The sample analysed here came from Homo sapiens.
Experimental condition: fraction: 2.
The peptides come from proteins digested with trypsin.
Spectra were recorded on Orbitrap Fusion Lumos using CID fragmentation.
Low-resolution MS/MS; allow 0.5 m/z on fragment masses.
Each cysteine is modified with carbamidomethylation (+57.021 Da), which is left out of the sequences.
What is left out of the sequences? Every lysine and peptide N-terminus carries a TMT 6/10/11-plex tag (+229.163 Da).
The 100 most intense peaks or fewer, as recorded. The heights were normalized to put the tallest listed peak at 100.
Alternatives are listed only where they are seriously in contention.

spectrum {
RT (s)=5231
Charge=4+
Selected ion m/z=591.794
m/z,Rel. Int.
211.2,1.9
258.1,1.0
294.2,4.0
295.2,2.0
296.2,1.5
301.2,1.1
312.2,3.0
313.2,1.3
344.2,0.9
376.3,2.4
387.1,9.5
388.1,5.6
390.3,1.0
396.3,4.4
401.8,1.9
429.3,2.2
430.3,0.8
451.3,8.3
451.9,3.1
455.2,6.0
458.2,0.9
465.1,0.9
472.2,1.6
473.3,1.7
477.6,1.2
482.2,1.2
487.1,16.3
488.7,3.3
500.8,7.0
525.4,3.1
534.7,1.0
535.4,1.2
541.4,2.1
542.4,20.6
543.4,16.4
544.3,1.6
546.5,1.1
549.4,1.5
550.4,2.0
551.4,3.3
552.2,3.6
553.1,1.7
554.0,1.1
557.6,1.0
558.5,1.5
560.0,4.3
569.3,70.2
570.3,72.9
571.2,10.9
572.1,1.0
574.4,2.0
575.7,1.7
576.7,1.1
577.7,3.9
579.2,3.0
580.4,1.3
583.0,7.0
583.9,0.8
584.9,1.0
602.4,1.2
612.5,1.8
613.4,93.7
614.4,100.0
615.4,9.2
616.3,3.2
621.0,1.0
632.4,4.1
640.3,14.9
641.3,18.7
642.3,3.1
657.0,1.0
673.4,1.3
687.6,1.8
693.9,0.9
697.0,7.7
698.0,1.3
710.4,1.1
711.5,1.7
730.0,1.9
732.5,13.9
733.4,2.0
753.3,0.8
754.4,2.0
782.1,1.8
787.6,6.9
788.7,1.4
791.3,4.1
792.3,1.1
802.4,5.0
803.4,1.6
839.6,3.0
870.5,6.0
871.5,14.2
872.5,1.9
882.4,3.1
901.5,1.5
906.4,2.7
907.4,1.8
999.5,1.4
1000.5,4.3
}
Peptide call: SWLADVAEKDPDEDCR
Reliability: good
Calculated monoisotopic mass: 2363.1469 Da
Matched intensity: 13%
Bond coverage: 8 of 15
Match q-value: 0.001
From protein: Telomere length regulation protein TEL2 homolog (TELO2, Q9Y4R8)
Residues: 799-814
Measured neutral mass: 2363.147 Da
Order not fixed by the main ion series: S1-A4, P11-D12, E13-R16
Peak annotations: 396.3 y6++, 451.3 b6++, 542.4 b8-H2O++, 551.4 b8++, 579.2 y4, 632.4 y8++, 697.0 y9++, 732.5 y10++, 787.6 b10++, 791.3 y6, 792.3 y6 iso1, 802.4 b5, 803.4 b5 iso1, 839.6 y12++, 906.4 y7, 907.4 y7 iso1